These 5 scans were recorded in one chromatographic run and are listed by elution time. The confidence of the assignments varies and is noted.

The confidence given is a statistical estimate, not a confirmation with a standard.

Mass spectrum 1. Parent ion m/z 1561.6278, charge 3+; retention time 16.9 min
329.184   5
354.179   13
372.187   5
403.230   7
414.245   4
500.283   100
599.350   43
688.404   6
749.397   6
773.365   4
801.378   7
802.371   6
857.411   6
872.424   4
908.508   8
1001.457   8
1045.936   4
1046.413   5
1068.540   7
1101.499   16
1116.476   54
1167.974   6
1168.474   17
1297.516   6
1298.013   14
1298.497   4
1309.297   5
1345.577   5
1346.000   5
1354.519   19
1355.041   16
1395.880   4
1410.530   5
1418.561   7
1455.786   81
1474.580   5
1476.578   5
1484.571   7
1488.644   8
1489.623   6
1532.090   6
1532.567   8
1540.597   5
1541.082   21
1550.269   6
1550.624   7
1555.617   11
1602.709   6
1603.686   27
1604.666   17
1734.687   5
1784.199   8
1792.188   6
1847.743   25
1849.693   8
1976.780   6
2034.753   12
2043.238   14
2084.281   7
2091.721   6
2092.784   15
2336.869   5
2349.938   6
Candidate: RKEEEEAEDKEDDEDKDEDEEDEEDKEEDEEEDVPGQAK (probable, 90%)
Peak identities: y3-NH3 at 329.184, int PGQA at 354.179, y4 at 403.230, b3 at 414.245, y5 at 500.283, y6 at 599.350, b6 at 801.378, b7 at 872.424, b8 at 1001.457, b17++ at 1045.936, y10 at 1101.499, b9 at 1116.476, b19++ at 1167.974, b19++ isotope at 1168.474, y12 at 1345.577, b22-NH3++ at 1346.000, b22++ at 1354.519, b23-NH3++ at 1410.530, y24++ at 1418.561, b24-H2O++ at 1474.580, b12 at 1488.644, b25-H2O++ at 1532.090, b25-NH3++ at 1532.567, y26++ at 1540.597, b25++ at 1541.082, p-H2O+++ at 1555.617, y14 at 1602.709, b13 at 1603.686, y30++ at 1784.199, b15 at 1847.743

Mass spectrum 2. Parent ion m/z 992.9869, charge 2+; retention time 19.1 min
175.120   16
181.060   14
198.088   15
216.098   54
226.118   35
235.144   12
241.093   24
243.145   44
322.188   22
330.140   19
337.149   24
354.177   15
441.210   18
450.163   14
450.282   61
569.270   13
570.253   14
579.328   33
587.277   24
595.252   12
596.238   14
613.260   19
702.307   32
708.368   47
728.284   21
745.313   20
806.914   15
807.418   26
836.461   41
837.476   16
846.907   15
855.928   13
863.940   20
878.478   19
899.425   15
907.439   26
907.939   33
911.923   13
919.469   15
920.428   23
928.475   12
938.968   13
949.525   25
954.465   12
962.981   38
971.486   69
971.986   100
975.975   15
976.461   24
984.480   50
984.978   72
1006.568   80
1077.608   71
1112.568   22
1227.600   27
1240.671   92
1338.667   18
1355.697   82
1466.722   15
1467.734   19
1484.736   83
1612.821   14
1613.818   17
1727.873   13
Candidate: [Carbamyl]-SQNKEDYAGLKEEFRK (confident, 99%)
Peak identities: b2-H2O at 241.093, int NK at 243.145, y3 at 450.282, y4 at 579.328, b5-NH3 at 613.260, y5 at 708.368, b6-NH3 at 728.284, b6 at 745.313, y13++ at 806.914, y13++ isotope at 807.418, y6 at 836.461, y14++ at 863.940, y15-NH3++ at 919.469, p-NH3++ at 984.480, p-NH3++ isotope at 984.978, y8 at 1006.568, y9 at 1077.608, y10 at 1240.671, y11-NH3 at 1338.667, y11 at 1355.697, y12-H2O at 1466.722, y12-H2O isotope at 1467.734, y12 at 1484.736, y13 at 1612.821, y13 isotope at 1613.818

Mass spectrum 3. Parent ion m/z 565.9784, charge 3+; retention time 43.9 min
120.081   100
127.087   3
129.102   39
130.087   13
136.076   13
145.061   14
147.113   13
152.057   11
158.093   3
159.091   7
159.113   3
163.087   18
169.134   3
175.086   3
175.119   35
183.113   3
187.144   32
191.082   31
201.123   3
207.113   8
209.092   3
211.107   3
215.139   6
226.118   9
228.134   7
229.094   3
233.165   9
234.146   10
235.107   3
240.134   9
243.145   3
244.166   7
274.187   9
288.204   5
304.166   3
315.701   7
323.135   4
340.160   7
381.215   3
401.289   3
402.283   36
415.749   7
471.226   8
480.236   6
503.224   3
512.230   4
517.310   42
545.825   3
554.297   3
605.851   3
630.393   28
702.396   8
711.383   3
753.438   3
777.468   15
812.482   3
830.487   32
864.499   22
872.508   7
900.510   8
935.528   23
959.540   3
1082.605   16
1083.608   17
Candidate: [Carbamyl]-TLNNKFASFIDKVR (confident, 99%)
Peak identities: Imm-F at 120.081, b1 at 145.061, y1-NH3 at 158.093, y1 at 175.119, int SF-CO at 207.113, int LN at 228.134, int NN at 229.094, int SF at 235.107, b2-H2O at 240.134, int NK at 243.145, y2 at 274.187, y5++ at 315.701, y3 at 402.283, y4 at 517.310, y10++ at 605.851, y5 at 630.393, y12-NH3++ at 711.383, y6 at 777.468, y7 at 864.499, y8 at 935.528, y9 at 1082.605, y9 isotope at 1083.608

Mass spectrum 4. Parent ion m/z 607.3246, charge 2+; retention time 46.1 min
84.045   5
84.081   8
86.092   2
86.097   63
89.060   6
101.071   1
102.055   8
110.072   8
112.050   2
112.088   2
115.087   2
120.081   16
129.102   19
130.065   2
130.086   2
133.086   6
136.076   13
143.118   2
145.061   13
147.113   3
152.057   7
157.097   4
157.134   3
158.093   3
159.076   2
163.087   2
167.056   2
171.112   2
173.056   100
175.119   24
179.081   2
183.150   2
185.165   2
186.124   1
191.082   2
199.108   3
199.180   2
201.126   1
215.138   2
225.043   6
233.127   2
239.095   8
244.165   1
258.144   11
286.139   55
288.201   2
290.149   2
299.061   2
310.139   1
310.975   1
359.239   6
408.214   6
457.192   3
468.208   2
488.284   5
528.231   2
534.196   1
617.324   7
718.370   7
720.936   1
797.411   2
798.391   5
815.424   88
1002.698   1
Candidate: [Carbamyl]-ELIPTEEALR (confident, 99%)
Peak identities: Imm-E-H2O at 84.045, Imm-L/I at 86.097, Imm-E at 102.055, Imm-R-NH3 at 112.088, a1 at 145.061, y1-NH3 at 158.093, int PT-CO at 171.112, b1 at 173.056, y1 at 175.119, int PT at 199.108, a2 at 258.144, b2 at 286.139, y2 at 288.201, y3 at 359.239, y7++ at 408.214, int PTEE at 457.192, y4 at 488.284, int PTEEA at 528.231, y5 at 617.324, y6 at 718.370, y7-H2O at 797.411, y7-NH3 at 798.391, y7 at 815.424

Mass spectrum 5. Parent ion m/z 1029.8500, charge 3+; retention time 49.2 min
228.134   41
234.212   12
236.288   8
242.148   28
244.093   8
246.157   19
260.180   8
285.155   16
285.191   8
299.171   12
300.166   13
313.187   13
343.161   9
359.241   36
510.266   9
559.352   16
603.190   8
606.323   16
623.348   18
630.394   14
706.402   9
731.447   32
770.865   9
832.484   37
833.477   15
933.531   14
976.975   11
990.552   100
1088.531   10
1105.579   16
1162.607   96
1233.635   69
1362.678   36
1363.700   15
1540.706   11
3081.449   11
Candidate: [Carbamyl]-NIGAKLVQDVANNTNEEAGDGTTTATVLAR isolated at M+1 (likely, 80%)
Peak identities: int VQ at 228.134, int IGA at 242.148, int QD at 244.093, y2 at 246.157, int VAN at 285.155, a3 at 300.166, int VQD at 343.161, y3 at 359.241, b5-NH3 at 510.266, y5 at 559.352, b6-NH3 at 623.348, y6 at 630.394, y8 at 832.484, y9 at 933.531, y10 at 990.552, y11 at 1105.579, y12 at 1162.607, y13 at 1233.635, y14 at 1362.678, b13-NH3 at 1363.700

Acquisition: The sample analysed here came from Homo sapiens. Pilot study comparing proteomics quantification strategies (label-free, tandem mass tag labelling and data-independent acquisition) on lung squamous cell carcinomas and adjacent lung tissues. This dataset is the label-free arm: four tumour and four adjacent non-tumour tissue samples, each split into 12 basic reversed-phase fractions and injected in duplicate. Experimental condition: material: lung tissue; clinical group: lung squamous cell carcinoma tumor; method: label-free LC-MS/MS, Q Exactive, basic reversed-phase fractionation; fraction: bRPLC fraction 04. Proteolysis: trypsin. Which fragmentation method? HCD.